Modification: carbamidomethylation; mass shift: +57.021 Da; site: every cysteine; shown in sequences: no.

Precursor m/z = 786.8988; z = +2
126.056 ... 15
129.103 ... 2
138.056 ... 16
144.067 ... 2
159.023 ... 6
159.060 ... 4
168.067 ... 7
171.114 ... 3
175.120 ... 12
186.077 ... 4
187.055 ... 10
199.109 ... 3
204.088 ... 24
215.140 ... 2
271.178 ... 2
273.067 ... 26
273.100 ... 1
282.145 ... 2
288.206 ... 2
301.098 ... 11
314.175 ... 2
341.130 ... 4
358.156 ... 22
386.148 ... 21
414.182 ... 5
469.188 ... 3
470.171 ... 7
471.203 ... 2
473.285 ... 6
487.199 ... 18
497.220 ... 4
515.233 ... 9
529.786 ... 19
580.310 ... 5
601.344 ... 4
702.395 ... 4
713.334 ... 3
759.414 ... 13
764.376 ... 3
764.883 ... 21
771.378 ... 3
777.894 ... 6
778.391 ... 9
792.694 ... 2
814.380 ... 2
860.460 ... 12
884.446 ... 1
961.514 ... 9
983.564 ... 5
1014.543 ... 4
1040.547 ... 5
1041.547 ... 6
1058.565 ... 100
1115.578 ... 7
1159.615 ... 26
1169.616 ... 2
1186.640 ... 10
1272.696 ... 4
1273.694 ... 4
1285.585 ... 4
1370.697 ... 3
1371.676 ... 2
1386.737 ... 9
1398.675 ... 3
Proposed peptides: no peptide assigned
Observed mass: 1571.783 Da

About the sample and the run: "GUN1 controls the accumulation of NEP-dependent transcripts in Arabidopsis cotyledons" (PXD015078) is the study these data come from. The material is from Arabidopsis thaliana. Recorded for this sample: strain: Col-0; genotype: wild type; material: seedlings (cotyledons); treatment: lincomycin; time: 6 days after sowing; extract: soluble protein fraction. Proteins were proteolysed with trypsin. Instrument used: Q Exactive.